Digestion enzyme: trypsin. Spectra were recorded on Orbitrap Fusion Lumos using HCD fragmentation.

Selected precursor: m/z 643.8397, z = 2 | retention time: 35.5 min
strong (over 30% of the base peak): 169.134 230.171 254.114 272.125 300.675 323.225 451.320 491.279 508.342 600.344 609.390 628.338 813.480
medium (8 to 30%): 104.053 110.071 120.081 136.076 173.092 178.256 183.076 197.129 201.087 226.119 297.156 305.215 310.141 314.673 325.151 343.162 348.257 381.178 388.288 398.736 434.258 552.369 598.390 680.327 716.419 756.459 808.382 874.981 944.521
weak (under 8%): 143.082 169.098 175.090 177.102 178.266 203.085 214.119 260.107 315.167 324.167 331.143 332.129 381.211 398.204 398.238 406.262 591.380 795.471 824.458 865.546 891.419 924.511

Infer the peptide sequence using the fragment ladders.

The precursor at m/z 643.8397, charge 2+, has a neutral mass of 1285.665 Da.

y series, read from the C-terminus, starting from water plus a proton (19.018):
y1 451.320: +432.302 = K(+304.21)
y2 508.342: +57.022 = G
y3 609.390: +101.048 = T
y4 756.459: +147.069 = F
y5 813.480: +57.021 = G
y6 944.521: +131.041 = M
Step from the final y ion to the whole peptide (MH+): 342.15 = unidentified residues

With a proton (1.007) as the starting point, the b ladder from the N-terminus reads:
b2 201.087: +200.080 = tentatively A + E, order unknown
b3 272.125: +71.038 = A
b4 343.162: +71.037 = A

These singly charged ions give only part of the sequence: {200.080}AAMGFTGK(tmtpro).

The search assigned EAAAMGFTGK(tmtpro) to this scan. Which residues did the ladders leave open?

EA weighs 200.080, for the gap of 200.080.
Peptide mass: 1285.666 Da (calculated).

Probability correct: 0.99
Fragment annotation: 609.390 = y3; 508.342 = y2; 813.480 = y5; 451.320 = y1; 272.125 = b3; 254.114 = b3-H2O; 325.151 = b4-H2O; 944.521 = y6; 756.459 = y4; 201.087 = b2; 343.162 = b4; 305.215 = cleaved tag; 120.081 = imm F; 104.053 = imm M; 173.092 = a2; 183.076 = b2-H2O; 214.119 = int AAA; 175.090 = int AM-CO; 398.238 = y5-H2O++; 203.085 = int AM; 315.167 = a4; 260.107 = int AMG; 331.143 = int AAMG; 143.082 = int AA; 591.380 = y3-H2O; 795.471 = y5-H2O